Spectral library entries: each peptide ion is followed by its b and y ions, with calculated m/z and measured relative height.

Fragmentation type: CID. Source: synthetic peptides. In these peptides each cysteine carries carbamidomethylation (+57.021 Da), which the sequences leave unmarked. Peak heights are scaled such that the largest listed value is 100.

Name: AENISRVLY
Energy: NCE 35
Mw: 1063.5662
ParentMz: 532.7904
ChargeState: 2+
masses: [182.081, 201.087, 275.671, 295.165, 315.130, 319.187, 336.177, 375.729, 385.711, 394.234, 428.214, 442.253, 497.272, 515.246, 550.335, 637.367, 671.347, 750.451, 770.416, 864.494, 883.500, 993.536]
heights: [33.4, 7.3, 0.1, 32.5, 10.7, 0.1, 1.7, 0.1, 16.6, 5.5, 79.8, 85.3, 1.8, 13.0, 8.3, 52.1, 15.6, 8.3, 67.8, 21.2, 100.0, 0.1]
ion: ["y(1)", "b(2)", "y(4)^2+", "y(2)", "b(3)", "y(5)^2+", "b(6)^2+", "y(6)^2+", "b(7)^2+", "y(3)", "b(4)", "b(8)^2+", "y(8)^2+", "b(5)", "y(4)", "y(5)", "b(6)", "y(6)", "b(7)", "y(7)", "b(8)", "y(8)"]

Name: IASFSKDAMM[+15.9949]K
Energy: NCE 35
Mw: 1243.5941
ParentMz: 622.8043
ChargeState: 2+
masses: [185.128, 272.160, 294.148, 306.130, 370.177, 375.195, 410.714, 413.694, 419.229, 425.189, 487.228, 496.226, 506.261, 530.744, 566.262, 611.253, 634.356, 739.348, 749.383, 820.420, 826.380, 951.460, 973.448, 1060.480, 1098.496, 1131.517]
heights: [5.8, 8.3, 7.6, 0.7, 2.0, 2.0, 1.2, 1.7, 2.8, 5.0, 11.0, 24.4, 2.7, 100.0, 57.4, 16.1, 2.8, 12.2, 24.2, 3.5, 23.8, 9.7, 13.4, 18.9, 13.5, 3.5]
ion: ["b(2)", "b(3)", "y(2)", "y(5)^2+", "y(6)^2+", "b(7)^2+", "b(8)^2+", "y(7)^2+", "b(4)", "y(3)", "y(8)^2+", "y(4)", "b(5)", "y(9)^2+", "y(10)^2+", "y(5)", "b(6)", "y(6)", "b(7)", "b(8)", "y(7)", "b(9)", "y(8)", "y(9)", "b(10)", "y(10)"]

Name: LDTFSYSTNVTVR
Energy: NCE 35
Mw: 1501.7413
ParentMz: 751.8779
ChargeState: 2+
masses: [229.118, 274.187, 330.166, 345.201, 375.235, 470.248, 474.303, 477.234, 513.764, 564.266, 587.299, 588.346, 637.822, 689.394, 695.336, 727.330, 776.426, 814.362, 915.409, 939.489, 1026.521, 1029.452, 1128.521, 1173.590, 1229.568, 1274.638, 1328.637, 1389.664]
heights: [1.8, 4.2, 8.3, 0.1, 30.6, 1.1, 13.1, 5.2, 2.2, 10.4, 5.6, 32.8, 39.2, 69.6, 5.3, 24.9, 100.0, 12.0, 8.2, 62.0, 68.6, 6.7, 23.2, 13.1, 3.9, 4.9, 6.2, 1.0]
ion: ["b(2)", "y(2)", "b(3)", "y(6)^2+", "y(3)", "y(8)^2+", "y(4)", "b(4)", "y(9)^2+", "b(5)", "y(10)^2+", "y(5)", "y(11)^2+", "y(6)", "y(12)^2+", "b(6)", "y(7)", "b(7)", "b(8)", "y(8)", "y(9)", "b(9)", "b(10)", "y(10)", "b(11)", "y(11)", "b(12)", "y(12)"]

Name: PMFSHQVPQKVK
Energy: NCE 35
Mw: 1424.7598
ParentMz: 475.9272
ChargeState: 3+
masses: [147.113, 229.101, 246.181, 300.197, 300.634, 349.732, 364.663, 374.276, 376.169, 413.761, 414.197, 462.723, 482.290, 502.335, 525.806, 590.800, 599.341, 599.388, 600.260, 640.334, 664.861, 698.456, 728.318, 826.515, 827.387, 924.440, 963.573, 1050.605, 1052.498, 1180.593, 1197.674]
heights: [0.7, 5.7, 1.0, 6.5, 6.5, 0.8, 27.8, 0.9, 2.0, 1.7, 19.7, 0.6, 2.1, 1.1, 6.7, 7.7, 100.0, 100.0, 21.8, 8.1, 27.0, 5.9, 3.3, 1.1, 5.1, 0.1, 0.1, 0.1, 0.7, 0.1, 0.1]
ion: ["y(1)", "b(2)", "y(2)", "y(5)^2+", "b(5)^2+", "y(6)^2+", "b(6)^2+", "y(3)", "b(3)", "y(7)^2+", "b(7)^2+", "b(8)^2+", "y(8)^2+", "y(4)", "y(9)^2+", "b(10)^2+", "y(10)^2+", "y(5)", "b(5)", "b(11)^2+", "y(11)^2+", "y(6)", "b(6)", "y(7)", "b(7)", "b(8)", "y(8)", "y(9)", "b(9)", "b(10)", "y(10)"]

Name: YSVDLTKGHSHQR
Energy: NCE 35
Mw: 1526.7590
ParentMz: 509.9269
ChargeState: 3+
masses: [152.092, 175.119, 220.622, 251.103, 264.138, 303.178, 350.171, 361.178, 404.216, 425.226, 440.236, 465.198, 475.749, 501.256, 527.268, 532.291, 544.772, 578.282, 589.805, 613.302, 639.339, 664.327, 677.331, 679.330, 682.855, 721.349, 807.425, 849.444, 864.446, 1001.505, 1063.576, 1225.596]
heights: [0.1, 1.8, 0.2, 9.6, 1.4, 2.6, 0.5, 2.1, 0.7, 5.4, 2.5, 5.3, 13.1, 24.9, 6.5, 14.4, 2.2, 1.5, 64.6, 1.7, 100.0, 1.9, 2.1, 0.6, 61.2, 2.5, 0.3, 5.4, 0.6, 0.7, 0.1, 0.1]
ion: ["y(2)^2+", "y(1)", "y(3)^2+", "b(2)", "y(4)^2+", "y(2)", "b(3)", "y(6)^2+", "b(7)^2+", "y(7)^2+", "y(3)", "b(4)", "y(8)^2+", "b(9)^2+", "y(4)", "y(9)^2+", "b(10)^2+", "b(5)", "y(10)^2+", "b(11)^2+", "y(11)^2+", "y(5)", "b(12)^2+", "b(6)", "y(12)^2+", "y(6)", "b(7)", "y(7)", "b(8)", "b(9)", "y(9)", "b(11)"]

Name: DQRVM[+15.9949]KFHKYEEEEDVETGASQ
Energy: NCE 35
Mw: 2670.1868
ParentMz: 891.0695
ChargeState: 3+
masses: [305.146, 362.167, 387.700, 400.194, 461.234, 463.215, 499.262, 529.764, 592.257, 593.811, 646.298, 675.343, 691.326, 739.864, 774.393, 804.385, 806.353, 807.344, 868.907, 875.874, 921.461, 933.428, 935.395, 949.408, 990.941, 1013.455, 1040.476, 1058.520, 1064.438, 1086.973, 1104.997, 1136.507, 1155.521, 1186.615, 1193.480, 1214.558, 1219.550, 1263.066, 1278.587, 1322.523, 1478.721, 1485.586, 1607.763, 1613.681, 1750.740, 1980.876]
heights: [1.1, 2.0, 0.2, 0.9, 0.6, 8.9, 0.4, 2.4, 5.3, 3.9, 2.4, 1.7, 4.4, 7.6, 3.6, 17.5, 2.4, 8.5, 10.7, 5.2, 0.7, 11.2, 1.4, 0.7, 26.5, 1.2, 43.7, 1.6, 2.8, 0.5, 63.0, 0.9, 25.9, 0.8, 1.3, 0.8, 100.0, 43.6, 0.2, 0.9, 0.1, 1.2, 0.1, 0.6, 0.2, 0.1]
ion: ["y(3)", "y(4)", "b(6)^2+", "b(3)", "b(7)^2+", "y(5)", "b(4)", "b(8)^2+", "y(6)", "b(9)^2+", "b(5)", "b(10)^2+", "y(7)", "b(11)^2+", "b(6)", "b(12)^2+", "y(8)", "y(14)^2+", "b(13)^2+", "y(15)^2+", "b(7)", "b(14)^2+", "y(9)", "y(16)^2+", "b(15)^2+", "y(17)^2+", "b(16)^2+", "b(8)", "y(10)", "y(18)^2+", "b(17)^2+", "y(19)^2+", "b(18)^2+", "b(9)", "y(11)", "y(20)^2+", "b(20)^2+", "b(21)^2+", "y(21)^2+", "y(12)", "b(11)", "y(13)", "b(12)", "y(14)", "y(15)", "b(15)"]